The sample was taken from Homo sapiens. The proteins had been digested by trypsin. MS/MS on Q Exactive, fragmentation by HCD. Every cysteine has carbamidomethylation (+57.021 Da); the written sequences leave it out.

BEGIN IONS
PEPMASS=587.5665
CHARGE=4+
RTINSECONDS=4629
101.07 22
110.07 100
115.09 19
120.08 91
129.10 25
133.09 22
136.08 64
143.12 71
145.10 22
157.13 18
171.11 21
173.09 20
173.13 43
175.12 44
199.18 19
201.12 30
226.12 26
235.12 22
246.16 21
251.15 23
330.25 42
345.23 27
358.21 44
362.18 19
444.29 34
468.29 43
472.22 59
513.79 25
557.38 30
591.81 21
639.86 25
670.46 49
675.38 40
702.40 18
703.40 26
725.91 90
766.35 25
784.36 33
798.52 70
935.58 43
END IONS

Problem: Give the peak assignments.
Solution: 101.07 is immonium Q, 110.07 is immonium H, 143.12 is int VA-CO, 145.10 is int TA-CO, 171.11 is int VA, 173.09 is int TA, 173.13 is int SI-CO, 175.12 is y1, 201.12 is int SI, 226.12 is int PQ, 246.16 is y2, 251.15 is int LH, 345.23 is y3, 444.29 is y4, 468.29 is y8++, 472.22 is b3, 557.38 is y5, 639.86 is y11++, 670.46 is y6, 675.38 is y12++, 725.91 is y13++, 766.35 is b6-H2O, 784.36 is b6, 798.52 is y7, 935.58 is y8

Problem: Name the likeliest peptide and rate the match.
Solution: K[+114.0429]NDPQSITADDLHQLLVVAR
Posterior probability: 99%

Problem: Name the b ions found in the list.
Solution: b3 and b6.

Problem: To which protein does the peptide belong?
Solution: Mini-chromosome maintenance complex-binding protein (MCMBP, Q9BTE3), residues 582 to 601.